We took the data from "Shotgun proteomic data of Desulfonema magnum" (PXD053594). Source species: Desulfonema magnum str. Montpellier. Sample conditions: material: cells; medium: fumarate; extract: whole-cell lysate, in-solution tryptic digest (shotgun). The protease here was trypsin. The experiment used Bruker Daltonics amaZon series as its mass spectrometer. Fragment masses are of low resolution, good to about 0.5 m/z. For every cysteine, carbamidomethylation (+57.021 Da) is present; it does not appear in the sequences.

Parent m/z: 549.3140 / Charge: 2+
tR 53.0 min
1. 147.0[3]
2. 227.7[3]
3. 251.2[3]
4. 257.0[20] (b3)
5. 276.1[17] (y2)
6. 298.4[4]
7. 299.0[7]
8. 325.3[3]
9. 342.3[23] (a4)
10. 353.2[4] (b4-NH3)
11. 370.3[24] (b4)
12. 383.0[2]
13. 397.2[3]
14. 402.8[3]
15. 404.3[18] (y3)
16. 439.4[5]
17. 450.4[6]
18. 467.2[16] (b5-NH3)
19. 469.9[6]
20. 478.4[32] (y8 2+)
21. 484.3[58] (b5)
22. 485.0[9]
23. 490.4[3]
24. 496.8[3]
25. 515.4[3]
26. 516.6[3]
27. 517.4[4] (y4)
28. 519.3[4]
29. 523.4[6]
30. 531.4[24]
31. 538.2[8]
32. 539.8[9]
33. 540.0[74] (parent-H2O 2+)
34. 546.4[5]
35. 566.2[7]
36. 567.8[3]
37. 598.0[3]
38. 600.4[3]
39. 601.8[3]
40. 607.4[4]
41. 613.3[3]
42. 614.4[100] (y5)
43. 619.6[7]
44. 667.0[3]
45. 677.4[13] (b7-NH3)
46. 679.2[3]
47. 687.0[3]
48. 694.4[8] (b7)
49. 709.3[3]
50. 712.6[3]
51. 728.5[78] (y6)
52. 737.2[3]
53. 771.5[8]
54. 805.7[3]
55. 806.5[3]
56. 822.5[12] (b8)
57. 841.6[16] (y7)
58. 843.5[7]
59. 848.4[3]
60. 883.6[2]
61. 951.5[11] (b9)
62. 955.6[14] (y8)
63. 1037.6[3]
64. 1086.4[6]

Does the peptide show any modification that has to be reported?
No, nothing to report.

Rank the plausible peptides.
AANLNPLQEK [very strong, 99%]

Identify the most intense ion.
The signal at m/z 614.4 corresponds to y5, namely the last 5 residues (PLQEK), charge 1+.

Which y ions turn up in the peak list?
y2, y3, y4, y5, y6, y7 and y8.

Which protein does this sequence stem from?
4Fe-4S dicluster domain-containing protein (dnm_036620, A0A975GP77), residues 525 to 534.